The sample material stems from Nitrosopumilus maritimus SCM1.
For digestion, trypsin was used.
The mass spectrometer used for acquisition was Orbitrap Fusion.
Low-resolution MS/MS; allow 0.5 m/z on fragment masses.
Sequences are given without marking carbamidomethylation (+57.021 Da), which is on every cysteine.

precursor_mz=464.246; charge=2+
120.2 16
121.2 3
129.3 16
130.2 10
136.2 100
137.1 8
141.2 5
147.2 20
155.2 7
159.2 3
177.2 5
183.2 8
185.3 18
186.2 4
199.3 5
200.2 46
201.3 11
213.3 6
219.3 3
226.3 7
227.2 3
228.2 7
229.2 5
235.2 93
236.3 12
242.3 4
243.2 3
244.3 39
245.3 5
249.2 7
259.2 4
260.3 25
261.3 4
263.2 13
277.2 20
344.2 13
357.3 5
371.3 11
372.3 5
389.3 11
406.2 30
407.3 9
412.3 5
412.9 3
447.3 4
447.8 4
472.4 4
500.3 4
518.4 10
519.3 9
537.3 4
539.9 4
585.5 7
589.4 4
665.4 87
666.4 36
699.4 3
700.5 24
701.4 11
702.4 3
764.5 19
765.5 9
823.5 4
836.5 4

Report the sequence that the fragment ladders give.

Neutral mass 926.477 Da (precursor m/z 464.246, 2+).

y series, read from the C-terminus, beginning at water plus a proton (19.018):
y1 147.2: +128.2 = K/Q
y2 260.3: +113.1 = L/I
y3 389.3: +129.0 = E
y4 518.4: +129.1 = E
y5 665.4: +147.0 = F
y6 764.5: +99.1 = V
The gap from the last y ion to the whole peptide (MH+) is 163.0, which corresponds to Y

The matched peptide is YVFEELK, calculated mass 926.475 Da. Caveat: nothing in these steps tells L from I or K from Q.

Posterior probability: 99%
Peak assignments: immonium F 120.2; y1+ 147.2; a2+ 235.2; y2-H2O+ 242.3; y2+ 260.3; b2+ 263.2; y3-H2O+ 371.3; y3+ 389.3; y4-H2O+ 500.3; y4+ 518.4; y5+ 665.4; y5+ iso1 666.4; y6+ 764.5; y6+ iso1 765.5